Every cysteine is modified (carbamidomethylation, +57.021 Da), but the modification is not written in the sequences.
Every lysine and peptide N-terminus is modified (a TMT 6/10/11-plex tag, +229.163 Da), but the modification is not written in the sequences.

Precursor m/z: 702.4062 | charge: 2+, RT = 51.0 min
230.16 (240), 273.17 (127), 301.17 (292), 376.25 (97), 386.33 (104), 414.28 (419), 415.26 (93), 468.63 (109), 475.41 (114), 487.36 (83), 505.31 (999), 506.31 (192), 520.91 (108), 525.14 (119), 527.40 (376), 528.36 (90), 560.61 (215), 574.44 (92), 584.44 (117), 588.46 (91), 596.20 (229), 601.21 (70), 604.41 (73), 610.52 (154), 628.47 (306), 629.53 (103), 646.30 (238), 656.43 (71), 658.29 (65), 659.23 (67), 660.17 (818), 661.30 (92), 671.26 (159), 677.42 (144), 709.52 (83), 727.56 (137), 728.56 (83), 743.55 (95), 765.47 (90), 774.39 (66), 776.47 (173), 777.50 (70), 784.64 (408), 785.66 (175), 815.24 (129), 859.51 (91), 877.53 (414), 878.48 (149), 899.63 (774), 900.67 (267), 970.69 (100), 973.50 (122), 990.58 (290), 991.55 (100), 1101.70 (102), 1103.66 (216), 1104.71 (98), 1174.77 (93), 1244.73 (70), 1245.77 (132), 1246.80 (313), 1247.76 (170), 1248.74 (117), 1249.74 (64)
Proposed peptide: ALLTVGDATSAR (prob. 0.99)
Mods: only the fixed ones
Chemical formula: C57[13C]4H107N16[15N]O20
Theoretical neutral mass: 1402.7983 Da
Intensity explained: 62%
Bonds covered: 8 of 11
Fragment annotation:
505.31 y5
899.63 b7
414.28 b2
877.53 y9
784.64 b6
527.40 b3
628.47 b4
301.17 b1
990.58 y10
900.67 b7 M+1
1103.66 y11
506.31 y5 M+1
785.66 b6 M+1
776.47 y8
610.52 b4-H2O
878.48 y9 M+1
677.42 y7
727.56 b5
273.17 a1
973.50 y10-NH3
386.33 a2
629.53 b4 M+1
970.69 b8
991.55 y10 M+1
1104.71 y11 M+1
415.26 b2 M+1
859.51 y9-H2O
528.36 b3 M+1
709.52 b5-H2O
487.36 y5-H2O
728.56 b5 M+1
777.50 y8 M+1
659.23 y7-H2O

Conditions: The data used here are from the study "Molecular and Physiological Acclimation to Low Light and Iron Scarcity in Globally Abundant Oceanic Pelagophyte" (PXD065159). Material from Pelagomonas calceolata was analysed. Conditions of this sample: strain: CCMP1756; material: cells; medium: Aquil synthetic seawater; mixed conditions: iron replete, deplete and resupply at high and low light, day and night, plus pooled reference; fraction: 4. Proteins were subjected to digestion with trypsin. Which instrument and fragmentation? LTQ Orbitrap Velos and CID. Low-resolution MS/MS; allow 0.5 m/z on fragment masses.